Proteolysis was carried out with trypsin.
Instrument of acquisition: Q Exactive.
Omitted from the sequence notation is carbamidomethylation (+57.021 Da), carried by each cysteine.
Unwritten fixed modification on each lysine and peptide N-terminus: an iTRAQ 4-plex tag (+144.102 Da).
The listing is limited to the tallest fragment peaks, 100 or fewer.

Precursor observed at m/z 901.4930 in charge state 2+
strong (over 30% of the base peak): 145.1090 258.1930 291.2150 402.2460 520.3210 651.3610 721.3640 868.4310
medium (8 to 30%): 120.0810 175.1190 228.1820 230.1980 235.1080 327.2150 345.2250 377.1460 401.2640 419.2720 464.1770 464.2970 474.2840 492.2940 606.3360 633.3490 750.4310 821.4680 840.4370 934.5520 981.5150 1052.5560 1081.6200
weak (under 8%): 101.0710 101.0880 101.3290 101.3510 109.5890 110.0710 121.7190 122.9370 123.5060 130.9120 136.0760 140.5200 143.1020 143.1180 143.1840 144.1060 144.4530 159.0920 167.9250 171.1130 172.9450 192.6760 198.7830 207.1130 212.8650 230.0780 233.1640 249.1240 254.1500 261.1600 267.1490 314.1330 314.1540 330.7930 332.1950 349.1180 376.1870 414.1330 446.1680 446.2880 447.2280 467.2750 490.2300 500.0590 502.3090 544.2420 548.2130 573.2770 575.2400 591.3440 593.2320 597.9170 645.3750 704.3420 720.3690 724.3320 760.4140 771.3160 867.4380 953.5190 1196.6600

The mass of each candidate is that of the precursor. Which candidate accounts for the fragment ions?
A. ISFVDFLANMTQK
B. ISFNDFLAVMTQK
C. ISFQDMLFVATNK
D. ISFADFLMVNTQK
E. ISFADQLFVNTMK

Which one? B, ISFNDFLAVMTQK. Number of matched b and y ions: 7 for A, 16 for B, 4 for C, 6 for D and 4 for E.

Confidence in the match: very high, 99%
Fragment ions: 291.2150 y1, 419.2720 y2, 520.3210 y3, 651.3610 y4, 750.4310 y5, 821.4680 y6, 934.5520 y7, 1081.6200 y8, 258.1930 b1, 345.2250 b2, 492.2940 b3, 606.3360 b4, 721.3640 b5, 868.4310 b6, 981.5150 b7, 1052.5560 b8, 401.2640 y2-H2O, 402.2460 y2-NH3, 502.3090 y3-H2O, 633.3490 y4-H2O, 327.2150 b2-H2O, 474.2840 b3-H2O, 704.3420 b5-NH3, 230.1980 a1, 464.2970 a3, 840.4370 a6, 953.5190 a7, 143.1180 AV-CO internal, 171.1130 AV internal, 207.1130 SF-CO internal, 230.0780 ND internal, 233.1640 FL-CO internal, 235.1080 SF internal, 261.1600 FL internal, 332.1950 FLA internal, 376.1870 DFL internal, 377.1460 FND internal, 464.1770 SFND internal, 490.2300 NDFL internal, 101.0710 Q immonium, 120.0810 F immonium, 145.1090 tag ion